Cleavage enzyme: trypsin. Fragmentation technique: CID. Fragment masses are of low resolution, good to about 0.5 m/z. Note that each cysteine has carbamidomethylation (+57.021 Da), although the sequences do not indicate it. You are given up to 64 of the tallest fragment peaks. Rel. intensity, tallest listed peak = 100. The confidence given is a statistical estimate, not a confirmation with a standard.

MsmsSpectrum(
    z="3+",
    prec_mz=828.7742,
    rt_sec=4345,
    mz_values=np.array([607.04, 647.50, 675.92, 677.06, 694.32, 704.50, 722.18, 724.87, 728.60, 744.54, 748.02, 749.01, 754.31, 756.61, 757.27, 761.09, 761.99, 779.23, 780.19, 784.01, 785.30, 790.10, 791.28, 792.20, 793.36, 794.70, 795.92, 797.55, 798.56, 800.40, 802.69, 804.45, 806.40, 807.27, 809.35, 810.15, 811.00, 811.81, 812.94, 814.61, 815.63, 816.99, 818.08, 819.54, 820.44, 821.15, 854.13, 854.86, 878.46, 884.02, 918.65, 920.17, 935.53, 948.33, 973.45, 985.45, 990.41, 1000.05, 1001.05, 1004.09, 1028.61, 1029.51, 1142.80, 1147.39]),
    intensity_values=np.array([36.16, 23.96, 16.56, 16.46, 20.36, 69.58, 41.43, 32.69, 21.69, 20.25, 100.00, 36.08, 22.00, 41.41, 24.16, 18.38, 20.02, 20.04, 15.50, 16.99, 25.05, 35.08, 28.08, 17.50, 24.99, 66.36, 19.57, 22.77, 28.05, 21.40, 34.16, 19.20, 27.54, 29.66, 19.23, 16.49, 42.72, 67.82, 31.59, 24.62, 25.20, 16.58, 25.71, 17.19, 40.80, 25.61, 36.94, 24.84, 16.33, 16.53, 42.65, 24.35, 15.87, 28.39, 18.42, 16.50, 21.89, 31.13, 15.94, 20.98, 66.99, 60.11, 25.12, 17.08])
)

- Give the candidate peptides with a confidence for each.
  LSDLGYELVSGGTDNHLVLVNLR, almost certain

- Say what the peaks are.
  [(748.02, "y14 2+"), (704.50, "y13 2+ or b14 2+"), (1028.61, "y19 2+"), (918.65, "y17 2+"), (854.13, "y16 2+"), (1000.05, "y18 2+"), (1142.80, "y21 2+"), (797.55, "y15 2+"), (990.41, "b9"), (675.92, "y12 2+")]

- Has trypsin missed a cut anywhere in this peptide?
  No missed cleavages.